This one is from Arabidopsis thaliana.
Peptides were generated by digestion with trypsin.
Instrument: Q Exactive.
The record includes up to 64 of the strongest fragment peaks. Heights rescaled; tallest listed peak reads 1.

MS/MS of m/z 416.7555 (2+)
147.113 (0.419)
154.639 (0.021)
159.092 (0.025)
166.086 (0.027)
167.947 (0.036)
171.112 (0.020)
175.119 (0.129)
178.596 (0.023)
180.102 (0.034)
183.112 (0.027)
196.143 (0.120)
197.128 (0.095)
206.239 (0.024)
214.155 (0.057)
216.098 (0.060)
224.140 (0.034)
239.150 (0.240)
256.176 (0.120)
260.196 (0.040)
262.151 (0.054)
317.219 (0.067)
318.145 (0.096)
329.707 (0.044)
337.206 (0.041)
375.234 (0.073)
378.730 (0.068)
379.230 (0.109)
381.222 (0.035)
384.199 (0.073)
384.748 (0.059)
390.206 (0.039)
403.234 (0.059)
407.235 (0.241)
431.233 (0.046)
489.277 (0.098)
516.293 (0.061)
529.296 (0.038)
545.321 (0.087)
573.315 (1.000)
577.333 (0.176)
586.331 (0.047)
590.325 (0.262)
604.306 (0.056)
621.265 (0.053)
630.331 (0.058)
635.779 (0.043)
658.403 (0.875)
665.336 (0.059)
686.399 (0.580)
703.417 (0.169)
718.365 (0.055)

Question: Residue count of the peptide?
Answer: 7 residues in total.

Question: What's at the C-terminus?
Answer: Lysine, written K.

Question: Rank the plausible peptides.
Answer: VRPYGIK (fairly high)

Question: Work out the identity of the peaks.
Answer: b_5 573.315; a_6 658.403; b_6 686.399; y_1 147.113; b_2-NH3 239.150; y_5 577.333; b_2 256.176; internal PYG 318.145; a_5 545.321; y_3 317.219; b_4 516.293; y_2 260.196; internal GI 171.112

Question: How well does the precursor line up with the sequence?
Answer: The calculated m/z is 416.7556, so the error is -0.3 ppm.

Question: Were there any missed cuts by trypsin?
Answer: Missed sites: 0.